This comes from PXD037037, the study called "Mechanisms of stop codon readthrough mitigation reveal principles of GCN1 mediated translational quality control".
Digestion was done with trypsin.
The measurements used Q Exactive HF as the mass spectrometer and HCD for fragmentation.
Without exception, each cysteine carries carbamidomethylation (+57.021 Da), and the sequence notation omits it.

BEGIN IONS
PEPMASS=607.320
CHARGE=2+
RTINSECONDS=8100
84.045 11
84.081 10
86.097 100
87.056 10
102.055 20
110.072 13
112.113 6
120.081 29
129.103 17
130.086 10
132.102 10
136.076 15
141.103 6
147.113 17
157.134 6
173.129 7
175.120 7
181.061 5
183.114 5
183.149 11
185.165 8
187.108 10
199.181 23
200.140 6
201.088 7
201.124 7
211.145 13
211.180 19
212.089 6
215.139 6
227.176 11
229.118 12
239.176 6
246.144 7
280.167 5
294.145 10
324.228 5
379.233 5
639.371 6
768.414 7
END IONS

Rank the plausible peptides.
LPISVEEAENL
Match confidence: near certain

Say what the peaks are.
Imm-E-H2O = 84.05; Imm-L/I = 86.10; Imm-N = 87.06; Imm-E = 102.06; y1 = 132.10; a2 = 183.15; b2 = 211.15; y2-NH3 = 229.12; y2 = 246.14; b3 = 324.23; b6 = 639.37; b7 = 768.41

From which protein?
Molybdate-anion transporter (samt-1, Q9N3A9, Caenorhabditis elegans), residues 422 to 432.

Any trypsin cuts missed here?
It has none.

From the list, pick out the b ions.
b2, b3, b6 and b7.